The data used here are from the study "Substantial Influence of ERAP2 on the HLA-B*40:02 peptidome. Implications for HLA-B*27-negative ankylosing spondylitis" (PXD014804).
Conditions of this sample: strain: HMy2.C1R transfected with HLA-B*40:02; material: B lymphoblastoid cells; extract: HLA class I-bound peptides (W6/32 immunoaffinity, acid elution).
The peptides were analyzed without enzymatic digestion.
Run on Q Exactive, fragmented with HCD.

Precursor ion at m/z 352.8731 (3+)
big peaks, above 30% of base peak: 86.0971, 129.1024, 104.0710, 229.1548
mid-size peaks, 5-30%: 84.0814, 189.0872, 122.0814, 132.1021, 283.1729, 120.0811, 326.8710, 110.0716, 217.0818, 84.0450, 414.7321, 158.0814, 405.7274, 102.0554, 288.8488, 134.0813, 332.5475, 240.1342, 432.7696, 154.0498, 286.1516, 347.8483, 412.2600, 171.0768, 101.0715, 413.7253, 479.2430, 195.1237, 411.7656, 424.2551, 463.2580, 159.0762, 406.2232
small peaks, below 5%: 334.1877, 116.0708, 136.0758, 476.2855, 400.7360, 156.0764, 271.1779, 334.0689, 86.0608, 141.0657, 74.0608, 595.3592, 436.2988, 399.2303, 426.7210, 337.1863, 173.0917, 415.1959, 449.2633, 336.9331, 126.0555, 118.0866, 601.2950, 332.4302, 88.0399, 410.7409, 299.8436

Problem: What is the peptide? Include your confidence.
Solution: SEQKQKVPL, fairly confident, 90%

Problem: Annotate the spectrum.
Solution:
132.1021 y1
229.1548 y2
217.0818 b2
601.2950 b5
414.7321 b7 2+
463.2580 b8 2+
412.2600 y7-NH3 2+
476.2855 y8-H2O 2+
405.7274 b7-H2O 2+
406.2232 b7-NH3 2+
189.0872 a2
84.0450 imm E-H2O
84.0814 imm K-NH3
86.0971 imm L/I
101.0715 imm Q
102.0554 imm E

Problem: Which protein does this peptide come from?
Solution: ATPase MORC2 (MORC2, Q9Y6X9), residues 539 to 547.

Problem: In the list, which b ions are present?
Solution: b2, b5, b7 and b8.